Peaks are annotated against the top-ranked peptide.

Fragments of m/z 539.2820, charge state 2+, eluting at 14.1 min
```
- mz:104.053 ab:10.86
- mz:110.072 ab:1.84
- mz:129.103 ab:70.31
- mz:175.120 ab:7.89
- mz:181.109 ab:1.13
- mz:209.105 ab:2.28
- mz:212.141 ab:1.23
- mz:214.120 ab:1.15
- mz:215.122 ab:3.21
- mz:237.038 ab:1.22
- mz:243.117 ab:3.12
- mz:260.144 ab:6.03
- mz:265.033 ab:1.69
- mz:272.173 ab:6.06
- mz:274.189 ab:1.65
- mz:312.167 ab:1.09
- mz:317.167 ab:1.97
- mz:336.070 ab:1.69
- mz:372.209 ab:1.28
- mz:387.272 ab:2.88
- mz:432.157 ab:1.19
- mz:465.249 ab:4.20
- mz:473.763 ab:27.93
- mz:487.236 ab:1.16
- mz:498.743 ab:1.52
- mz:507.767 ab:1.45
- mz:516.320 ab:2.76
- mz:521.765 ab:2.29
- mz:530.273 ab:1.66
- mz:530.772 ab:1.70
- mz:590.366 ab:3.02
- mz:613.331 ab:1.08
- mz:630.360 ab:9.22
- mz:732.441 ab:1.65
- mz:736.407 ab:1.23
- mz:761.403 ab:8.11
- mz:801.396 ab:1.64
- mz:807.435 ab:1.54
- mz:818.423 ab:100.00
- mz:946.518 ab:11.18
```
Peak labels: [(175.120, "y1 +R"), (274.189, "y2 +V"), (387.272, "y3 +L"), (516.320, "y4 +E"), (630.360, "y5 +N"), (761.403, "y6 +M"), (818.423, "y7 +G"), (946.518, "y8 +K"), (473.763, "y8^2"), (260.144, "b2 +MK"), (317.167, "b3 +G"), (613.331, "y5-NH3"), (801.396, "y7-NH3"), (465.249, "y8-NH3^2"), (243.117, "b2-NH3"), (530.273, "prec-H2O^2"), (530.772, "prec-NH3^2"), (432.157, "GMNE internal"), (104.053, "imm. M")]
Candidates:
1. MKGMNELVR - 99%
Formula: C44H80N14O13S2; Theoretical neutral mass: 1076.5471 Da; Error: +2.2 ppm; Explained intensity: 65%; Bond coverage: 8 of 8; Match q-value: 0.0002; Precursor neutral mass: 1076.549 Da

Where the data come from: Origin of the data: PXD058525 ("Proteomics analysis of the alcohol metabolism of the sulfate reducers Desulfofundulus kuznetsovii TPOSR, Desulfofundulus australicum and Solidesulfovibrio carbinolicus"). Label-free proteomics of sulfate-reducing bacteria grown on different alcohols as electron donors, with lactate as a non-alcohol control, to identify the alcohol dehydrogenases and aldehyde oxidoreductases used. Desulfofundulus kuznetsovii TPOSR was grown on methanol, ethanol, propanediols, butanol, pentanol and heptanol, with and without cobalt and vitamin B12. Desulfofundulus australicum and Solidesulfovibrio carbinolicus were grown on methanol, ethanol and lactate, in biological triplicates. Experimental condition: material: cells; genotype: wild type; treatment: electron donor: ethanol; dose: 20 mM; medium: sulfate basal medium with cobalt and vitamin B12; time: mid-exponential phase. For digestion, trypsin was used. These are HCD spectra acquired on Orbitrap Exploris 480.